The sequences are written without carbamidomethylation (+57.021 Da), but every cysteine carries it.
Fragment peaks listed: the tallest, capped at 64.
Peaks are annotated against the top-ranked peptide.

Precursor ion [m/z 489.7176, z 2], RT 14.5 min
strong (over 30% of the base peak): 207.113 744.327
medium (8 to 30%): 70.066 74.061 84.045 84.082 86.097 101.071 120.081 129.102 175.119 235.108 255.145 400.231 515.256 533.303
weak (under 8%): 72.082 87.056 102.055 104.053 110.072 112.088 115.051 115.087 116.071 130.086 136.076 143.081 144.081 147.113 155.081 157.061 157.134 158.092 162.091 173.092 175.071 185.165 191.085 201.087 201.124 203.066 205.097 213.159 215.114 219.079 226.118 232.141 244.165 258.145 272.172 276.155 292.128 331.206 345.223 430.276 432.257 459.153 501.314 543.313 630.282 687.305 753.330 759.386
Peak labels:
  175.119 y1+
  272.172 y2+
  400.231 y4+
  515.256 y5+
  630.282 y6+
  687.305 y7+
  744.327 y8+
  235.108 b2+
  292.128 b3+
  158.092 y1-NH3+
  255.145 y2-NH3+
  207.113 a2+
  87.056 internal GG-CO
  115.051 internal GG
  205.097 internal FG
  226.118 internal GAP
  70.066 imm P
  112.088 imm R-NH3
  120.081 imm F
Interpretation: SFGGDDGAPR
Confidence: very high, 99%
Molecular formula: C40H59N13O16
Calculated mass: 977.4203 Da
Explained intensity: 55%
Backbone bonds with an ion: 7 of 9
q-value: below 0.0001
Precursor neutral mass: 977.421 Da

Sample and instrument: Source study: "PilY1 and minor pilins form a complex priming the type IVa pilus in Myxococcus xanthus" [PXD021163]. Sample source (organism): Myxococcus xanthus DK 1622. Sample conditions: strain: DK1622 derivative. Digestion enzyme: trypsin. Data were collected on Q Exactive.